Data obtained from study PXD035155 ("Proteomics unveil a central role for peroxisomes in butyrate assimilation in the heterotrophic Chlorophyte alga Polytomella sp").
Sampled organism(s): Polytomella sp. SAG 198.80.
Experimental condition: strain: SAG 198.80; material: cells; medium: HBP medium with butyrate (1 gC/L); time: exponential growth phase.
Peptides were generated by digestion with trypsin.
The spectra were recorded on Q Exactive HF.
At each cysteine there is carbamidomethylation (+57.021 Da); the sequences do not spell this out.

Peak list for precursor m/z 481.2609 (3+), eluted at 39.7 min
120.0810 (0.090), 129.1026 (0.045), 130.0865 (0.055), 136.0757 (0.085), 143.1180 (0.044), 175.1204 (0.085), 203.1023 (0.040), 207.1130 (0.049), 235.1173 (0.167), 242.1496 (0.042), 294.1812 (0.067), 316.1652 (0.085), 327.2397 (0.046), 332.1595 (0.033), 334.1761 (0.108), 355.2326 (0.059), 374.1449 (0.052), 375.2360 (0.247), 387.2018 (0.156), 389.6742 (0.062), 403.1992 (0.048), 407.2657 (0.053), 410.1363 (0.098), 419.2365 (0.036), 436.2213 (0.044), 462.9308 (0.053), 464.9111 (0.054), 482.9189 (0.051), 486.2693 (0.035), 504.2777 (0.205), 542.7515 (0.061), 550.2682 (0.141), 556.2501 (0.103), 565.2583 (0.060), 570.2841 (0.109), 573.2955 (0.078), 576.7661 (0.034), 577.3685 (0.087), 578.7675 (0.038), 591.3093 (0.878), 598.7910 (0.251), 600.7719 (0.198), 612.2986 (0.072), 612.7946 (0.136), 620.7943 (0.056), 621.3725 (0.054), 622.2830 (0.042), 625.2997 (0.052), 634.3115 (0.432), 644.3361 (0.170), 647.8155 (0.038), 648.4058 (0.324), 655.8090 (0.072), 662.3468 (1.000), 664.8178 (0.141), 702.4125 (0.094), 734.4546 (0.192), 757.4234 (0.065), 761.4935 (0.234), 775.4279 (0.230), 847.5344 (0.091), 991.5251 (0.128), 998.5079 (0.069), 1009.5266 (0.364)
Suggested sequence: VAYVSFLASETVR (confident, 99%)
Molecular formula: C66H104N16O20; Calculated mass: 1440.7613 Da; Error: -0.3 ppm; Intensity explained: 46%; Backbone bonds with an ion: 8 of 12; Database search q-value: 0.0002; Source protein: Alpha-glucan water dikinase-like N-terminal Ig-like domain-containing protein (PPAR00522_LOCUS14156, A0A7S0V7M8)
Fragment assignments:
mz,ion
120.0810,F immonium
136.0757,Y immonium
143.1180,a2+
175.1204,y1+
316.1652,b3-H2O+
334.1761,b3+
375.2360,y3+
486.2693,y4-H2O+
504.2777,y4+
573.2955,y5-H2O+
591.3093,y5+
644.3361,y6-H2O+
662.3468,y6+
757.4234,y7-H2O+
775.4279,y7+
991.5251,y9-H2O+
1009.5266,y9+